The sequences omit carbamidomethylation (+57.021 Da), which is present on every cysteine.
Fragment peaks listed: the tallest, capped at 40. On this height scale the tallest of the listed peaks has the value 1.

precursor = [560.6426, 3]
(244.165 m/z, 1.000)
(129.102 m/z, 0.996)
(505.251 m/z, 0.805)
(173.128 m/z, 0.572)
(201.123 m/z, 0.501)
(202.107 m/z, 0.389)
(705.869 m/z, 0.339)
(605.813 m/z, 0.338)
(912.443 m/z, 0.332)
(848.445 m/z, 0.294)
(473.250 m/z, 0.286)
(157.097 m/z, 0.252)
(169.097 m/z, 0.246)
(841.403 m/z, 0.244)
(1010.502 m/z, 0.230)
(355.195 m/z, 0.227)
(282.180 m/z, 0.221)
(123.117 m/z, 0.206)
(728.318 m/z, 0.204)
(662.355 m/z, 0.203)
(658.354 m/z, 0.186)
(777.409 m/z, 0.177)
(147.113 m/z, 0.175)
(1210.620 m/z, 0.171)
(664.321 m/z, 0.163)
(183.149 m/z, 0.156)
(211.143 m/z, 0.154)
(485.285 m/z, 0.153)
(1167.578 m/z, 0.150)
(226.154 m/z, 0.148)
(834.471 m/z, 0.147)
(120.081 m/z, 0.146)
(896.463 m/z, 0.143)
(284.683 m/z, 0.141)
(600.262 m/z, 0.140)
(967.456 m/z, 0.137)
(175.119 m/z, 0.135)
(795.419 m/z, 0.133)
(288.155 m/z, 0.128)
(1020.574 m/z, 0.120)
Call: GVISLSLNTHWVEPK, 99%
Modified residues: none
Calculated mass: 1678.9043 Da
Precursor mass error: +1.0 ppm
Share of listed intensity explained: 54%
Backbone bonds with an ion: 10 of 14
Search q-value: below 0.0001
Protein: Lactase/phlorizin hydrolase (Lct, F8VPT3)
Protein positions: 1121-1135
Peak assignments:
(244.165 m/z, 1.000) y2
(129.102 m/z, 0.996) a2
(505.251 m/z, 0.805) ?
(173.128 m/z, 0.572) IS-CO internal
(201.123 m/z, 0.501) IS internal
(202.107 m/z, 0.389) ?
(705.869 m/z, 0.339) y12 2+
(605.813 m/z, 0.338) y10 2+
(912.443 m/z, 0.332) ?
(848.445 m/z, 0.294) ?
(473.250 m/z, 0.286) ?
(157.097 m/z, 0.252) b2
(169.097 m/z, 0.246) ?
(841.403 m/z, 0.244) ?
(1010.502 m/z, 0.230) y8
(355.195 m/z, 0.227) y3-H2O
(282.180 m/z, 0.221) ?
(123.117 m/z, 0.206) ?
(728.318 m/z, 0.204) ?
(662.355 m/z, 0.203) y11 2+
(658.354 m/z, 0.186) y5
(777.409 m/z, 0.177) y6-H2O
(147.113 m/z, 0.175) y1
(1210.620 m/z, 0.171) y10
(664.321 m/z, 0.163) ?
(183.149 m/z, 0.156) ?
(211.143 m/z, 0.154) ?
(485.285 m/z, 0.153) ?
(1167.578 m/z, 0.150) ?
(226.154 m/z, 0.148) y2-H2O
(834.471 m/z, 0.147) ?
(120.081 m/z, 0.146) ?
(896.463 m/z, 0.143) y7
(284.683 m/z, 0.141) ?
(600.262 m/z, 0.140) ?
(967.456 m/z, 0.137) ?
(175.119 m/z, 0.135) ?
(795.419 m/z, 0.133) y6
(288.155 m/z, 0.128) SLS internal
(1020.574 m/z, 0.120) ?

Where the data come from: Sample source (organism): Mus musculus. The protease here was trypsin. Ions fragmented via HCD.